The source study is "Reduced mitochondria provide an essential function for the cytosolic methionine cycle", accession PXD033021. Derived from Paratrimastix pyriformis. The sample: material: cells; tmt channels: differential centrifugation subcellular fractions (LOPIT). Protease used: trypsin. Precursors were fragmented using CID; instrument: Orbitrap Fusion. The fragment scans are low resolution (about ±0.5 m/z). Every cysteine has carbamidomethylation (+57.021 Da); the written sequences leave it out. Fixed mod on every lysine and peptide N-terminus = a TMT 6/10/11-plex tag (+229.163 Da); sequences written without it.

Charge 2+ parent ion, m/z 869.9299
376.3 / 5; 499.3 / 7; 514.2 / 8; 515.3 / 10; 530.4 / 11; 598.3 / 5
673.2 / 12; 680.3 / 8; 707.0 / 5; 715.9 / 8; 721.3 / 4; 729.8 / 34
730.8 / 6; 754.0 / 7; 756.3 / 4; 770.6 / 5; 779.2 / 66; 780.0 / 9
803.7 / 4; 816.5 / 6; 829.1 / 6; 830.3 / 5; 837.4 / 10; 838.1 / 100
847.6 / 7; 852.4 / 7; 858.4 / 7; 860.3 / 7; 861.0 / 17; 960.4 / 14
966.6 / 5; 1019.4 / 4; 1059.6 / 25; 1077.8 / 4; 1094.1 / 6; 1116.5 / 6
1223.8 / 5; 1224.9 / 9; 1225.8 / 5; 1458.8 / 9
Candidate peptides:
  EADGNMLVGNDIVY [90%]
Modified residues: only the fixed ones | Calculated mass: 1737.8446 Da | Source protein: Glyceraldehyde-3-phosphate dehydrogenase (GAPDH3, A0SNX1) | Order taken from the database: E1-M6, N10-I12, V13-Y14
Peaks accounted for: 680.3 y6, 779.2 y7, 847.6 b6, 960.4 b7, 1059.6 b8, 1116.5 b9, 1458.8 b12, 376.3 y3-H2O, 861.0 precursor-H2O^2+